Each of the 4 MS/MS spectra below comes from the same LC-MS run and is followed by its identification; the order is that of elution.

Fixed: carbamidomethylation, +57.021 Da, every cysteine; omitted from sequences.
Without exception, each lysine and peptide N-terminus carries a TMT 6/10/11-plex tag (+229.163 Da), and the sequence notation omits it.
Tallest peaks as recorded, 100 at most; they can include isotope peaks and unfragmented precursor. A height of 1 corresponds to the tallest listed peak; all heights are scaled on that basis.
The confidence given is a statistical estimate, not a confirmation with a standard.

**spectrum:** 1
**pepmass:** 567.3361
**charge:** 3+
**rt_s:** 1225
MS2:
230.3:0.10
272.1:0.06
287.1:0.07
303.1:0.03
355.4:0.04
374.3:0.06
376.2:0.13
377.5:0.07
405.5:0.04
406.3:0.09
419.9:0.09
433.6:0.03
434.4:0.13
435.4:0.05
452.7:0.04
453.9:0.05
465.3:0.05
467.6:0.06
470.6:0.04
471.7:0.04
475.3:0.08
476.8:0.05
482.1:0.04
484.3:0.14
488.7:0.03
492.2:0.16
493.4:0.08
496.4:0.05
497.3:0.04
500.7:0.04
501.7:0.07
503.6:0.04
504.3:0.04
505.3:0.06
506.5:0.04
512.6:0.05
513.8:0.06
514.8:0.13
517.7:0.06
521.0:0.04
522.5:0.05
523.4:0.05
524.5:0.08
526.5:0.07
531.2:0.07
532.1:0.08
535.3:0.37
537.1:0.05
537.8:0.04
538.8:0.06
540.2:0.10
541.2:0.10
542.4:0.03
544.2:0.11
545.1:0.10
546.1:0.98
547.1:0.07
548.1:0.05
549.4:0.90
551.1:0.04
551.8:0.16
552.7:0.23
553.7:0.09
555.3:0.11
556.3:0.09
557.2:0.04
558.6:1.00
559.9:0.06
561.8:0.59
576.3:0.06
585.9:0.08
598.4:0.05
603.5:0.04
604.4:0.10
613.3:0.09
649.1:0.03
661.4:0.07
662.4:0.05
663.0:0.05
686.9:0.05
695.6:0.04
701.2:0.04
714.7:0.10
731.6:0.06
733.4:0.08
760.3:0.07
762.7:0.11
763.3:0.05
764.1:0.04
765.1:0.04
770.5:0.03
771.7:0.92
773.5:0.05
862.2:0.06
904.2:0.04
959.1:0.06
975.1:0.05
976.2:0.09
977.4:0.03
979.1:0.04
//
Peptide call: KNHEEEVK (prob. 0.90)
Mass error: -0.5 ppm | Residues whose order the peaks leave open: K1-H3
Fragment assignments:
  376.2 y1
  475.3 y2
  604.4 y3
  733.4 y4
  419.9 b3^2
  484.3 b4^2
  613.3 b6^2

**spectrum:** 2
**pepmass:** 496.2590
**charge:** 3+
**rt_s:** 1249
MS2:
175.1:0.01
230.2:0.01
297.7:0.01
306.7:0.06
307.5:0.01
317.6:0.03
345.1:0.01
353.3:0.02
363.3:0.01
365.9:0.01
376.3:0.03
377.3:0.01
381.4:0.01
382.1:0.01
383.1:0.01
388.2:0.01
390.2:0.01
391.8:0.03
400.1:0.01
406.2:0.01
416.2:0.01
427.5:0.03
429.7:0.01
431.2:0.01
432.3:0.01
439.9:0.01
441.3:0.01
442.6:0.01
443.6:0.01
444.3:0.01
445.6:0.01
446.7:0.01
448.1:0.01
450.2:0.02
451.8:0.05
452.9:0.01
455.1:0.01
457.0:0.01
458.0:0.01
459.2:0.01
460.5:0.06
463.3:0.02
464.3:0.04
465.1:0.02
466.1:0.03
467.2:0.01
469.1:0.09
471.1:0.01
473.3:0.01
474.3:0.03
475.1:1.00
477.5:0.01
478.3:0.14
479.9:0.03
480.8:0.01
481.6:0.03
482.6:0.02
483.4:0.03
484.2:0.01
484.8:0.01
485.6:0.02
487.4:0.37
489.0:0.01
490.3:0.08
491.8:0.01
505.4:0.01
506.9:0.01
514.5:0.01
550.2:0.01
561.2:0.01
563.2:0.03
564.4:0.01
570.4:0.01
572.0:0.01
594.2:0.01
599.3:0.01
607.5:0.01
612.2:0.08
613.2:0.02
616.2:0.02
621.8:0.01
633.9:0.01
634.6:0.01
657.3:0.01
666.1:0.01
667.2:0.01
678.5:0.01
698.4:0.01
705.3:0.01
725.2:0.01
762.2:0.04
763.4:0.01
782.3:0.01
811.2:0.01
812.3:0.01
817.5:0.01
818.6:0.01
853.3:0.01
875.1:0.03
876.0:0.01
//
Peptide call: DM(ox)AAAGLHSNVR (prob. 0.99)
Mass error: -0.6 ppm | Residues whose order the peaks leave open: D1-A3, S9-R12
Fragment assignments:
  475.1 y4
  612.2 y5
  306.7 y5^2
  391.8 y7^2
  563.2 b3
  762.2 b6
  490.3 parent-18^3
  613.2 y5+i
  763.4 b6+i

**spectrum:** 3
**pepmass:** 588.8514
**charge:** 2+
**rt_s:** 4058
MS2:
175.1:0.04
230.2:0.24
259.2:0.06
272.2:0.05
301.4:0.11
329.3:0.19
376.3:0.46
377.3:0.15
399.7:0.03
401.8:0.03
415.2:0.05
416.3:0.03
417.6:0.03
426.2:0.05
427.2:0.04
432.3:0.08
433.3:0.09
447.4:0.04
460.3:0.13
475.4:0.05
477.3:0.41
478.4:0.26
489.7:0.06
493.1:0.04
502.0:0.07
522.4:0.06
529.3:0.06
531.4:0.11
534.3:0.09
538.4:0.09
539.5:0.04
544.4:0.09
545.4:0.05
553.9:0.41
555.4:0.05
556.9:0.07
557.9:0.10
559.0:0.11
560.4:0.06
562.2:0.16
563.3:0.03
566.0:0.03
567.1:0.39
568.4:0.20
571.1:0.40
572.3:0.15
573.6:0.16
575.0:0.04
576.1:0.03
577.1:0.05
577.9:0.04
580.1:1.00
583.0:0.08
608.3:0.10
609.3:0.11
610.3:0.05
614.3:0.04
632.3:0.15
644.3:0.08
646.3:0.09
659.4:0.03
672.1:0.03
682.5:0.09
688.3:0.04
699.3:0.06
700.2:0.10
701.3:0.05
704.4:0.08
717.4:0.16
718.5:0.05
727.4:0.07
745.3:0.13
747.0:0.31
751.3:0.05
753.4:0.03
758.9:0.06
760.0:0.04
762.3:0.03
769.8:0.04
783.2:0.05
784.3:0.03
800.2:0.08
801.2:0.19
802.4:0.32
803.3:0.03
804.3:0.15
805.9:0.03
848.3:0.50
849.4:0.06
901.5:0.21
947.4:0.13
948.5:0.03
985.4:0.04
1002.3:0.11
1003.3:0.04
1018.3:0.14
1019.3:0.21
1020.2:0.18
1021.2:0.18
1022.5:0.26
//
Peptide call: VMATIGVTR (prob. 0.99)
Mass error: -1.4 ppm | Residues whose order the peaks leave open: none
Fragment assignments:
  175.1 y1
  646.3 y6
  717.4 y7
  848.3 y8
  329.3 b1
  460.3 b2
  531.4 b3
  632.3 b4
  745.3 b5
  802.4 b6
  901.5 b7
  259.2 y2-17
  415.2 y4-17
  699.3 y7-18
  614.3 b4-18
  727.4 b5-18
  580.1 parent-18^2
  718.5 y7+i
  803.3 b6+i
  849.4 y8+i

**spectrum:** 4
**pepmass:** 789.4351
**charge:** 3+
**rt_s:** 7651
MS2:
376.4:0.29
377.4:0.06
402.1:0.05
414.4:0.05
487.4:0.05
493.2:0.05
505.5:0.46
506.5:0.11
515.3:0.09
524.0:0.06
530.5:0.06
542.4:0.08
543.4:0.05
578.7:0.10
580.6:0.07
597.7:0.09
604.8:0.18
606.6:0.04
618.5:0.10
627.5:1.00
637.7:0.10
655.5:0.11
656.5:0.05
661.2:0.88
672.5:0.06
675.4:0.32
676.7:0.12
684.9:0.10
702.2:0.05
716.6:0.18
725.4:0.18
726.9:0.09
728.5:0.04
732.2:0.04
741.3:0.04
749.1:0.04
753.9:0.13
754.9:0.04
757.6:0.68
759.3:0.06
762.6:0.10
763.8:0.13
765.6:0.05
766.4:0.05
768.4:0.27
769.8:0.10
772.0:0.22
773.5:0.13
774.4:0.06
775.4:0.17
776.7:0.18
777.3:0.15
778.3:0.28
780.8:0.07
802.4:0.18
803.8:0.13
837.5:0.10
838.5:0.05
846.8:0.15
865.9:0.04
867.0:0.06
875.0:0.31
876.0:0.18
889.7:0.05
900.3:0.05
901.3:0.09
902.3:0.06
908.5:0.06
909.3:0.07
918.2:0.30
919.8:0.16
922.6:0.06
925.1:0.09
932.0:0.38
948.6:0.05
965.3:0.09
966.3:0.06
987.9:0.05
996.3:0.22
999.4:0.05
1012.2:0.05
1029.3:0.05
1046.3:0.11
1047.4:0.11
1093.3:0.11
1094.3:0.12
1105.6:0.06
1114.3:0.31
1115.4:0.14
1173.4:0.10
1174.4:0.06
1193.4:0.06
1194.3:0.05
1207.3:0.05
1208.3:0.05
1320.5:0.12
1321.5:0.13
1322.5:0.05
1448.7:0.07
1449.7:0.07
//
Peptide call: AIQIM(ox)YQNLQQDGLEK (prob. 0.99)
Mass error: +5.0 ppm | Residues whose order the peaks leave open: A1-I2, Y6-Q7, Q11-D12
Fragment assignments:
  376.4 y1
  505.5 y2
  618.5 y3
  675.4 y4
  580.6 y8^2
  637.7 y9^2
  414.4 b2
  542.4 b3
  655.5 b4
  802.4 b5
  604.8 b8^2
  1320.5 b9
  661.2 b9^2
  1448.7 b10
  725.4 b10^2
  846.8 b12^2
  875.0 b13^2
  996.3 b15^2
  487.4 y2-18
  773.5 y5-17
  948.6 b6-17
  837.5 b12-18^2
  377.4 y1+i
  506.5 y2+i
  656.5 b4+i
  774.4 y5-17+i
  1449.7 b10+i

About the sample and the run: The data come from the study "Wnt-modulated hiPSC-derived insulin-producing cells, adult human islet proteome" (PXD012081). The biological material was derived from Homo sapiens. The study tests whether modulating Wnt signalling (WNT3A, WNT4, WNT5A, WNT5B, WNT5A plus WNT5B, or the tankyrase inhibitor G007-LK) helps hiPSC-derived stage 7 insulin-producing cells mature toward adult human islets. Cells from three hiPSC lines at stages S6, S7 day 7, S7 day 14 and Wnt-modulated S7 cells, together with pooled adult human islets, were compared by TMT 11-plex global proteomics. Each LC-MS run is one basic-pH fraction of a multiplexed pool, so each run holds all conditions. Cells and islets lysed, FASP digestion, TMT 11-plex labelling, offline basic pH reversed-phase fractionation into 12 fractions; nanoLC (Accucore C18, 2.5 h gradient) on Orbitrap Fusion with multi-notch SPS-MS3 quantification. The sample: run type: fraction series; material: hiPSC-derived pancreatic endocrine cells and adult pancreatic islets (mixed in TMT pool); extract: basic pH reversed-phase peptide fraction. Proteins were cut into peptides with trypsin. Acquisition details: instrument Orbitrap Fusion, fragmentation CID. Expect fragment mass errors of up to 0.5 m/z.